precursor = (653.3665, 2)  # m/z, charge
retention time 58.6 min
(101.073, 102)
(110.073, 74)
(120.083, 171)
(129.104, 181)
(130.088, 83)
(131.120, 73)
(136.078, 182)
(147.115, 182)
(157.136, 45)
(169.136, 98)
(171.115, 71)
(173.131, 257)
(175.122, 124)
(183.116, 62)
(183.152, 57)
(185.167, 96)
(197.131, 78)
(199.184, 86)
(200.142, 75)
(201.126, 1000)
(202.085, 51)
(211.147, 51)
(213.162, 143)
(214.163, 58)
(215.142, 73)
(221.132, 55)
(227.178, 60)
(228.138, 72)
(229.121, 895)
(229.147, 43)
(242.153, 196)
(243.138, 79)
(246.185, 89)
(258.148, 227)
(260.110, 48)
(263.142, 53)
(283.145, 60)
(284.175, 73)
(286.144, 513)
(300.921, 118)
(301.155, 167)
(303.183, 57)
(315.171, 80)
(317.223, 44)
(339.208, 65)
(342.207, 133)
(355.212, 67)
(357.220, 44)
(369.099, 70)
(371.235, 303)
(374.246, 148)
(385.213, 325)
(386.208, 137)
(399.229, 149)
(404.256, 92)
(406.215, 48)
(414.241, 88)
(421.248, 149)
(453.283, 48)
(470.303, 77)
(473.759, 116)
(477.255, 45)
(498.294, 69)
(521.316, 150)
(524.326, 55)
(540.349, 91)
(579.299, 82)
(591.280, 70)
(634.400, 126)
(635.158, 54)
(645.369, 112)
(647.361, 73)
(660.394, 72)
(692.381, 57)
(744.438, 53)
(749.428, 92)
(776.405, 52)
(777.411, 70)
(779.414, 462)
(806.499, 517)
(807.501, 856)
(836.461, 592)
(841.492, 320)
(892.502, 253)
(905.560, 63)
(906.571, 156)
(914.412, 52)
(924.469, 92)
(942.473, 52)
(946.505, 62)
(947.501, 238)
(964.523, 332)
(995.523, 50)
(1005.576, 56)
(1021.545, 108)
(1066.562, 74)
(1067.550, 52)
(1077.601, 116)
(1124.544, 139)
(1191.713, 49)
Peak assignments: 201.126 a2; 229.121 b2; 836.461 y8; 964.523 y9; 947.501 y9-NH3; 147.115 y1; 129.104 y1-H2O; 120.083 imm. F; 521.316 y5; 374.246 y4; 342.207 b3; 634.400 y6; 1077.601 y10; 473.759 y9-H2O^2+; 101.073 imm. Q; 749.428 y7; 246.185 y2; 130.088 y1-NH3; 228.138 int(GAV); 946.505 y9-H2O; 317.223 y3; 357.220 y4-NH3
Putative IDs: {"DLLQSDLFGAVK": "99%"}
Modifications: none
Calculated mass: 1304.6976 Da
Share of listed intensity explained: 34%
Backbone bonds with an ion: 10 of 11
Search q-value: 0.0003
Apparently also in the isolation window: SMVGHLLGAAGAIEGIAC(cam)VK (3+), giving 406.215 y3; 477.255 y4; 647.361 y6; 776.405 y7

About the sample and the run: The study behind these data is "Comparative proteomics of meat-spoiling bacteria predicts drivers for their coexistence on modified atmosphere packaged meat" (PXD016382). Sample conditions: material: bacterial cells; medium: meat simulation medium; time: exponential growth phase. The digest was prepared with trypsin. The mass spectrometer used was Q Exactive HF-X, with HCD as the fragmentation method.